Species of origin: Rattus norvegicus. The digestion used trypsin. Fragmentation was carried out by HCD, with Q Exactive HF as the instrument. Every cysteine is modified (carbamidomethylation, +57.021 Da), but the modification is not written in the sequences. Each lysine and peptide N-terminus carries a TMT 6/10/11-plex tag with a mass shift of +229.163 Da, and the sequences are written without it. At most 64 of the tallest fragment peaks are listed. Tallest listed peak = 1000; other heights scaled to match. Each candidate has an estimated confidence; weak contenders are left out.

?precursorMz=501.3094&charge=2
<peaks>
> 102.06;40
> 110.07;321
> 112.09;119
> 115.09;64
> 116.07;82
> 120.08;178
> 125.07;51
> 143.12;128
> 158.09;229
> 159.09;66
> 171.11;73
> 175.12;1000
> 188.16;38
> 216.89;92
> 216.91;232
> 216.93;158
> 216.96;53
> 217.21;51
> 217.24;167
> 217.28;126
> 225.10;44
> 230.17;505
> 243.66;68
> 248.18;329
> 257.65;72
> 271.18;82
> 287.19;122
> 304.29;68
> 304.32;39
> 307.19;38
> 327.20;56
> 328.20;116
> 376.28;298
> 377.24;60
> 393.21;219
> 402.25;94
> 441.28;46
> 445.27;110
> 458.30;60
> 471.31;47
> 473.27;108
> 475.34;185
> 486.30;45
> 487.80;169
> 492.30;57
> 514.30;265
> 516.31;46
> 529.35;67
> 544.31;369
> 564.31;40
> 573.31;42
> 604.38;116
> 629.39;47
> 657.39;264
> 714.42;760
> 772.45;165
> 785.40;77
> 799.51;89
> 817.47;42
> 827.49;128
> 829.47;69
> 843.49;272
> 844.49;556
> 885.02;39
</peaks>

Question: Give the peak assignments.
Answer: 175.12 y1, 529.35 y5, 287.19 b1, 473.27 b2, 544.31 b3, 657.39 b4, 714.42 b5, 827.49 b6, 158.09 y1-NH3, 271.18 y2-NH3, 328.20 y3-NH3, 441.28 y4-NH3, 516.31 a3, 799.51 a6, 492.30 precursor-H2O 2+, 112.09 immonium R-NH3, 159.09 immonium W, 230.17 intact tag

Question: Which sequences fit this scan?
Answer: GWALGIR (0.98)

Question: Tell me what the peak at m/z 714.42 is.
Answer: Assignment for m/z 714.42: b5, i.e. the first 5 residues (GWALG), charge 1+.

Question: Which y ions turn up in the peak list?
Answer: y1 and y5.

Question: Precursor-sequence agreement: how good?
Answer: Compared with the calculated m/z (501.3083), the error amounts to +2.2 ppm.